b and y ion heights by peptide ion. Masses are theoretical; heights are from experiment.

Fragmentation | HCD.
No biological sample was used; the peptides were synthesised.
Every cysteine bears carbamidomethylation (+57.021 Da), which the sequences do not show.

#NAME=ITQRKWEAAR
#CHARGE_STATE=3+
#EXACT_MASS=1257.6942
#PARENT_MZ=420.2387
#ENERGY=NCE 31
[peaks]
175.119/8 y1
215.139/2 b2
246.156/2 y2
317.193/11 y3
446.236/9 y4
458.759/5 y7++
522.789/25 y8++
542.799/1 b9++
573.312/100 y9++
627.394/2 b5
632.315/7 y5
760.410/6 y6
$$$$

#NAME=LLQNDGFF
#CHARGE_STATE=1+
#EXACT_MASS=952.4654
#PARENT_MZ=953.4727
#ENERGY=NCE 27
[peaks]
227.175/50 b2
313.155/43 y2
355.234/82 b3
469.277/44 b4
584.304/89 b5
599.246/56 y5
641.325/22 b6
727.305/100 y6
788.394/47 b7
840.389/17 y7
$$$$

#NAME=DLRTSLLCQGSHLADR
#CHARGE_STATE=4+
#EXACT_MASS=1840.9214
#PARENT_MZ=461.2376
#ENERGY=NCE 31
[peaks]
175.119/32 y1
229.118/2 b2
287.153/2 b5++
290.146/7 y2
306.167/11 y5++
343.695/3 b6++
348.494/8 y9+++
349.683/4 y6++
361.183/26 y3
378.193/18 y7++
385.219/5 b3
386.189/3 y10+++
442.223/10 y8++
474.267/29 y4
486.267/4 b4
522.238/81 y9++
538.611/9 y14+++
573.299/50 b5
576.305/2 y15+++
578.780/26 y10++
611.326/17 y5
635.322/2 y11++
686.383/100 b6
698.358/10 y6
755.379/47 y7
799.467/23 b7
883.438/12 y8
959.498/1 b8
1043.469/3 y9
$$$$

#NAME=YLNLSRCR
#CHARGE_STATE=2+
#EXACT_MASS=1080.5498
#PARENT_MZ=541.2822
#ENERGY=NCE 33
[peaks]
175.119/31 y1
277.155/31 b2
289.645/3 y4++
335.150/100 y2
346.187/6 y5++
391.198/23 b3
403.208/21 y6++
459.751/23 y7++
491.251/3 y3
578.283/6 y4
691.367/7 y5
747.415/7 b6
805.410/17 y6
907.445/68 b7
918.494/4 y7
$$$$